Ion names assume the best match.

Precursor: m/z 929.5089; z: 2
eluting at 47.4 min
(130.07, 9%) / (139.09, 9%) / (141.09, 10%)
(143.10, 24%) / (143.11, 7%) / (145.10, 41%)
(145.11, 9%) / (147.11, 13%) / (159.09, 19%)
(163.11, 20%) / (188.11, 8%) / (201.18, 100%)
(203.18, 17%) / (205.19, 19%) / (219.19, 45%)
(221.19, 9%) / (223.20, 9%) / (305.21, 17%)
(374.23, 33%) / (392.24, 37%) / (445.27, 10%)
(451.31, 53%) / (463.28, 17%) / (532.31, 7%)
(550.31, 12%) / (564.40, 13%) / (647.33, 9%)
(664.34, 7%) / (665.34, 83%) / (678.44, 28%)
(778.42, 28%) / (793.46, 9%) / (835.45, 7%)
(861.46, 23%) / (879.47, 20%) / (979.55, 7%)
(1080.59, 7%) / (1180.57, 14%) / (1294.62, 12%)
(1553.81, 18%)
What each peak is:
| m/z | ion |
|---|---|
| 451.31 | y1 +K(itraq8) |
| 564.40 | y2 +L |
| 678.44 | y3 +N |
| 793.46 | y4 +D |
| 979.55 | y5 +W |
| 1080.59 | y6 +T |
| 392.24 | b1 +(itraq8)-S |
| 463.28 | b2 +A |
| 550.31 | b3 +S |
| 665.34 | b4 +D |
| 778.42 | b5 +L |
| 879.47 | b6 +T |
| 1180.57 | b8 +WD |
| 1294.62 | b9 +N |
| 445.27 | b2-H2O |
| 532.31 | b3-H2O |
| 647.33 | b4-H2O |
| 861.46 | b6-H2O |
| 159.09 | immonium W |
| 305.21 | tag ion |
Best candidate: (itraq8)-SASDLTWDNLK(itraq8)
Conf.: 99%
Other contenders: none found
Elemental formula: C68[13C]14H132N20[15N]2O26; Calculated mass: 1857.0094 Da; Mass error: -3.3 ppm; Cleavages seen: 10 of 10; Source protein: Serotransferrin (TF, P02787); Taxon: Homo sapiens; Residues the ladder does not order: none

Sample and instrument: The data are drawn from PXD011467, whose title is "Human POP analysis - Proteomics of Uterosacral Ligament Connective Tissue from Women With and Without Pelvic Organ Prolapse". The sample was prepared from Homo sapiens. Sample conditions: material: uterosacral ligament connective tissue. For digestion, trypsin was used. The instrument in this experiment was Q Exactive.